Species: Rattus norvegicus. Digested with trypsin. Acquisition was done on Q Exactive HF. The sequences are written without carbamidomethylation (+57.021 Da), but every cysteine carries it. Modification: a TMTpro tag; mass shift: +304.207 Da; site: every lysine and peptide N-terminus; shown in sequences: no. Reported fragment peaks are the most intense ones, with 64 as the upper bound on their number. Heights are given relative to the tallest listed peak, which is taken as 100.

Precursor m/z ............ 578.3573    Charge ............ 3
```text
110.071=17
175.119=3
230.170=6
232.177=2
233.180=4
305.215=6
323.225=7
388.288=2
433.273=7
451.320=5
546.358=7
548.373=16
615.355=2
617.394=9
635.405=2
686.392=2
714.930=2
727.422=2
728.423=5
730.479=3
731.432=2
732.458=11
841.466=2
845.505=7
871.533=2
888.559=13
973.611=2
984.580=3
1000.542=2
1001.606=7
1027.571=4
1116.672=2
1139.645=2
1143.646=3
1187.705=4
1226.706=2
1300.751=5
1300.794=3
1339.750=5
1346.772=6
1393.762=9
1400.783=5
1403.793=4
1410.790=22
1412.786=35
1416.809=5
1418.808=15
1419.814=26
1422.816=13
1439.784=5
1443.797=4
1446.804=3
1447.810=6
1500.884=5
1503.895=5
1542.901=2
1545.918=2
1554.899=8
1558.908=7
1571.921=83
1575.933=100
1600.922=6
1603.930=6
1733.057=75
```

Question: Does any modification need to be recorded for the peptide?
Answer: The answer is no.

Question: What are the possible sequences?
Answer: QLAIDRPSPK
Probability: 99%

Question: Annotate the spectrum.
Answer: 451.320: y1, 548.373: y2, 635.405: y3, 732.458: y4, 888.559: y5, 1116.672: y7, 1187.705: y8, 1300.794: y9, 433.273: b1, 546.358: b2, 617.394: b3, 730.479: b4, 845.505: b5, 1001.606: b6, 871.533: y5-NH3, 984.580: b6-NH3, 973.611: a6, 1733.057: precursor, 305.215: tag ion

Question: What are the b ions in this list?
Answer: b1, b2, b3, b4, b5 and b6.

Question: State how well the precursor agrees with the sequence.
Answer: Theory gives m/z 578.3570; the error is then +0.5 ppm.

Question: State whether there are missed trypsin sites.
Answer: The peptide contains none.

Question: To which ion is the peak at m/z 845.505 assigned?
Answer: That's b5 at m/z 845.505, in other words the first 5 residues (QLAID), charge 1+.